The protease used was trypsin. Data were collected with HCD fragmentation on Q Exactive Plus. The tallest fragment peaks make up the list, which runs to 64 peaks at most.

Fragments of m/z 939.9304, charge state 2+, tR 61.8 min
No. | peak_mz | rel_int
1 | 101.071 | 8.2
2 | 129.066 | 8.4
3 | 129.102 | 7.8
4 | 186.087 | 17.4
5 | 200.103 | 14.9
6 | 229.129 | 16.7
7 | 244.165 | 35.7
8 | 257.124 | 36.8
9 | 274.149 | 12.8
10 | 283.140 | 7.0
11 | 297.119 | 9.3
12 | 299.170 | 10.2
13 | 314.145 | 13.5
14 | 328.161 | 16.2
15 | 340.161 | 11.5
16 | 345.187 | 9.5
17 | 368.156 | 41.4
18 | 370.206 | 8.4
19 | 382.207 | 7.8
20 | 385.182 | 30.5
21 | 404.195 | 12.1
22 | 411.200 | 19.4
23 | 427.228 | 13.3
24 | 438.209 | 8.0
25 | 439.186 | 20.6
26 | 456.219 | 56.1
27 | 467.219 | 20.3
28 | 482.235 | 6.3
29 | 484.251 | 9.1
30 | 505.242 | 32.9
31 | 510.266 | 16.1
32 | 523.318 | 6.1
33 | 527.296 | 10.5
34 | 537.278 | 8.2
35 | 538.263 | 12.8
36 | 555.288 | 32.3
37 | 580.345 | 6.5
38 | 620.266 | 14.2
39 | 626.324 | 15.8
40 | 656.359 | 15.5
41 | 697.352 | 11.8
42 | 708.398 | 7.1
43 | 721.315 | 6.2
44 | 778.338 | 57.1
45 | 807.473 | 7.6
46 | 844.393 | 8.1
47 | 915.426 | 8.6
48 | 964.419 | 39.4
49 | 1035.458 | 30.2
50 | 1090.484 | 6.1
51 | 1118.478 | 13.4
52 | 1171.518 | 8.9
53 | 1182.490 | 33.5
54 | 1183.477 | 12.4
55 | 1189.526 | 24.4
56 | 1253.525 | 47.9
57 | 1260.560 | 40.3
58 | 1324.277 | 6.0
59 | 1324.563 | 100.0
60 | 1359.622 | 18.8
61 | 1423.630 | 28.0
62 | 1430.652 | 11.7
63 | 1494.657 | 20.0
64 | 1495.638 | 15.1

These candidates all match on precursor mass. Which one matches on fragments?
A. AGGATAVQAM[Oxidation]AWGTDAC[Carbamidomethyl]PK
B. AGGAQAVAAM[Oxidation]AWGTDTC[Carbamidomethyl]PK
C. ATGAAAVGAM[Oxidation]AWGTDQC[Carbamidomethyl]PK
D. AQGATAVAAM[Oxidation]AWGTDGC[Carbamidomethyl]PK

Option B: AGGAQAVAAM[Oxidation]AWGTDTC[Carbamidomethyl]PK.

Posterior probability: 0.99
Fragment matches: 101.071 a2 | 129.066 b2 | 129.102 y1-H2O | 186.087 b3 | 200.103 internal AQ | 229.129 a4 | 244.165 y2 | 257.124 b4 | 299.170 internal QAV | 314.145 internal GGAQ | 328.161 internal GAQA | 368.156 b5-NH3 | 370.206 internal AQAV | 385.182 b5 | 404.195 y3 | 438.209 b6-H2O | 456.219 b6 | 505.242 y4 | 527.296 a7 | 537.278 b7-H2O | 538.263 b7-NH3 | 555.288 b7 | 620.266 y5 | 626.324 b8 | 721.315 y6 | 778.338 y7 | 844.393 b10 | 915.426 b11 | 964.419 y8 | 1035.458 y9 | 1182.490 y10 | 1189.526 y11-CH4SO | 1253.525 y11 | 1260.560 y12-CH4SO | 1324.563 y12 | 1423.630 y13 | 1494.657 y14